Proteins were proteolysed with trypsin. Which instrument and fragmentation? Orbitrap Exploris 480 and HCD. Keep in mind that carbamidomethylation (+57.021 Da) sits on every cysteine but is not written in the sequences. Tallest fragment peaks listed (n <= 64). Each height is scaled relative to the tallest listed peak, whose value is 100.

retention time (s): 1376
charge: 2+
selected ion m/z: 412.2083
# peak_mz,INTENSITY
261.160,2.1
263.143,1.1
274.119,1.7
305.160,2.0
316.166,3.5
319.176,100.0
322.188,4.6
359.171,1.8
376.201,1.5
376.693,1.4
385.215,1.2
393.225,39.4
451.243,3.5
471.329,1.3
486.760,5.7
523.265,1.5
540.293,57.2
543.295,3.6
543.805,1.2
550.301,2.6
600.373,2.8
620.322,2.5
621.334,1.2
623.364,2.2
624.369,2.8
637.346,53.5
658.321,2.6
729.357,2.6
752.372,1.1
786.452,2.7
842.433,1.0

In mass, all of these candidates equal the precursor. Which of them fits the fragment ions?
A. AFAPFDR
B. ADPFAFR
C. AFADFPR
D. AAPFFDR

Chosen: B (ADPFAFR). Ion types: b and y; matched: 2 for A, 7 for B, 2 for C and 2 for D.

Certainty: confident, 99%
Labelled peaks: y2 at 322.188, y3 at 393.225, y4 at 540.293, y5 at 637.346, y5²⁺ at 319.176, y6 at 752.372, y6²⁺ at 376.693, y2-NH3 at 305.160, y3-NH3 at 376.201, y4-NH3 at 523.265, y5-NH3 at 620.322, int. PFA at 316.166